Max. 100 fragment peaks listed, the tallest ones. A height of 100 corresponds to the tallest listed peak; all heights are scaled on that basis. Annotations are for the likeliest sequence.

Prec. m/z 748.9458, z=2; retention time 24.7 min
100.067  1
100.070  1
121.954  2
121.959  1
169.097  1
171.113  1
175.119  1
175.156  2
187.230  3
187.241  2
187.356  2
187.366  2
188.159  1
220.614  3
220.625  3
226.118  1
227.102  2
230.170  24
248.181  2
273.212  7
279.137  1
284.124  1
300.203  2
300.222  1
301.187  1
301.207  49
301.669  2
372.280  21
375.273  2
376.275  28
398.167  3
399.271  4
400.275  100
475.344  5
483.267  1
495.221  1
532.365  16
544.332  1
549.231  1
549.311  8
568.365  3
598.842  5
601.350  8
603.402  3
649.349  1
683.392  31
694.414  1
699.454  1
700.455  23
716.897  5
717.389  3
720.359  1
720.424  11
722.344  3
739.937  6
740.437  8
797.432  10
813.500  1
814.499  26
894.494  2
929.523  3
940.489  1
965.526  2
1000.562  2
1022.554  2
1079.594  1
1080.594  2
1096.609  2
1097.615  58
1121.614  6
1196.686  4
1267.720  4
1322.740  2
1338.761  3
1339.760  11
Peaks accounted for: 169.097 = PA internal | 226.118 = PAG internal | 230.170 = cleaved tag | 273.212 = a1 | 284.124 = PAD internal | 301.207 = b1 | 372.280 = a2 | 376.275 = y1 | 398.167 = PADN internal | 400.275 = b2 | 475.344 = y2 | 495.221 = PADNP internal | 532.365 = y3 | 549.311 = y9²⁺ | 568.365 = b4 | 598.842 = y10²⁺ | 603.402 = y4 | 683.392 = b5 | 700.455 = y5 | 739.937 = precursor-H2O²⁺ | 740.437 = precursor-NH3²⁺ | 797.432 = b6 | 814.499 = y6 | 894.494 = b7 | 929.523 = y7 | 965.526 = b8 | 1000.562 = y8 | 1022.554 = b9 | 1079.594 = y9-H2O | 1080.594 = y9-NH3 | 1097.615 = y9 | 1121.614 = b10 | 1196.686 = y10
Top candidate: [TMT6plex]-AVPADNPAGVK[TMT6plex]
Confidence: 99%
Calculated mass: 1495.8764 Da; Matched intensity: 82%; Protein match: Molybdate ABC transporter substrate-binding protein (modA, A0A6P1ZHP4); Organism: Oceanidesulfovibrio marinus; Precursor neutral mass: 1495.877 Da; Peptide ends: one end was not made by the enzyme

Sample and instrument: Origin (species): Oceanidesulfovibrio marinus. Recorded for this sample: run type: fraction series; strain: CS1; material: cells. Proteolysis was carried out with trypsin. Instrument and fragmentation method: Q Exactive Plus, HCD.